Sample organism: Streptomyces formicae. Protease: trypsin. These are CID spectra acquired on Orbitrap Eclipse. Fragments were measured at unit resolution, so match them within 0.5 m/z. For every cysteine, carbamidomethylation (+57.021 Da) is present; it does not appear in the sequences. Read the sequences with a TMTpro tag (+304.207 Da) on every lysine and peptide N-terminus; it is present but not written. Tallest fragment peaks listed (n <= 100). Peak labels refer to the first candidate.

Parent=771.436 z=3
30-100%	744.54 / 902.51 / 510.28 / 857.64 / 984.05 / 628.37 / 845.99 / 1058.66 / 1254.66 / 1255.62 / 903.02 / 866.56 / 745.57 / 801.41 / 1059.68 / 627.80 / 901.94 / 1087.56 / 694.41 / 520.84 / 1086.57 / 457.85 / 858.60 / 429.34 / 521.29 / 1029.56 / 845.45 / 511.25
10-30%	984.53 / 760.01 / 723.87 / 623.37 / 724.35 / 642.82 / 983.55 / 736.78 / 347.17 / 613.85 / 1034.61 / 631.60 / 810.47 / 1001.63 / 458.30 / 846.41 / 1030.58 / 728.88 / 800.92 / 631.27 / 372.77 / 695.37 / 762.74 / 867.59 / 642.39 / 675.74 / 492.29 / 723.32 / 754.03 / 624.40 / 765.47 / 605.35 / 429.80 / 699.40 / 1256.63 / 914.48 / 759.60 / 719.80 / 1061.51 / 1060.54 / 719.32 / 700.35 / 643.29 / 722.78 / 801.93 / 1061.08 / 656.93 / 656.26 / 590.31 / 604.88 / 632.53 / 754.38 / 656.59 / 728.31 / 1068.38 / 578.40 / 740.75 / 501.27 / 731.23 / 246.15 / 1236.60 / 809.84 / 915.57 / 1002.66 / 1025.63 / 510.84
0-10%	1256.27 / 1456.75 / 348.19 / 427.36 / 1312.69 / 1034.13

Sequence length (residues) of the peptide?
Residue count: 20.

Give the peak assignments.
  246.15 y2 +AR
  347.17 y3 +T
  510.28 y4 +Y
  623.37 y5 +L
  694.41 y6 +A
  765.47 y7 +A
  866.56 y8 +T
  1029.56 y9 +Y
  1086.57 y10 +G
  1254.66 y12 +PA
  627.80 y12^2+
  656.26 y13^2+ +G
  728.31 y15^2+ +GS
  744.54 b4
  857.64 b5 +I
  1001.63 b7 +GS
  1058.66 b8 +G
  613.85 b10^2+ +PA
  642.39 b11^2+ +G
  723.87 b12^2+ +Y
  845.45 b15^2+ +TAA
  902.51 b16^2+ +L
  984.05 b17^2+ +Y
  1034.13 b18^2+ +T
  492.29 y4-H2O
  501.27 b2-NH3
  604.88 b10-H2O^2+
  800.92 b14-H2O^2+
  695.37 y6 iso1
  745.57 b4 iso1
  858.60 b5 iso1
  867.59 y8 iso1
  1002.66 b7 iso1
  1030.58 y9 iso1
  1059.68 b8 iso1
  1255.62 y12 iso1

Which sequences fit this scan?
  NVIIIGSGPAGYTAALYTAR - near certain, 99%

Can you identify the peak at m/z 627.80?
That peak, m/z 627.80, is y12^2+: the last 12 residues (PAGYTAALYTAR), charge 2+.